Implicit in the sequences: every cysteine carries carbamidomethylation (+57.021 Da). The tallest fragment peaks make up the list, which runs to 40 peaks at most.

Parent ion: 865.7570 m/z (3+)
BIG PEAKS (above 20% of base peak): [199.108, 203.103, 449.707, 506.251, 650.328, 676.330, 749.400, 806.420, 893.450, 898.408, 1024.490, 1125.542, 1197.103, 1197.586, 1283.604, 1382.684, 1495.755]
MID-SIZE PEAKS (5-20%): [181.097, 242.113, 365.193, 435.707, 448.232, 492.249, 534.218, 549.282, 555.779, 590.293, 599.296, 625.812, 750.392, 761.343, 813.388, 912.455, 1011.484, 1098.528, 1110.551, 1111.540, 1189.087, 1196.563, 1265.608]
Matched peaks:
448.23: y3
549.28: y4
650.33: y5
749.40: y6
806.42: y7
893.45: y8
1024.49: y9
1125.54: y10
1196.56: y11
1283.60: y12
1382.68: y13
1495.76: y14
1197.10: y22 2+
203.10: b2
1265.61: y12-H2O
181.10: int TP-H2O
199.11: int TP
365.19: int LNH
534.22: int PTYGD
Potential peptides:
* TTPTYGDLNHLVSATMSGVTTCLR - 0.99
Mods: only the fixed ones | Formula: C109H179N31O38S2 | Monoisotopic mass: 2594.2469 Da | Bond coverage: 13 of 23 | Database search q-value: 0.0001 | Cleavage: one end was not made by the enzyme

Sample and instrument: Species: Homo sapiens. Protease for the digest: trypsin. Source instrument: Q Exactive HF.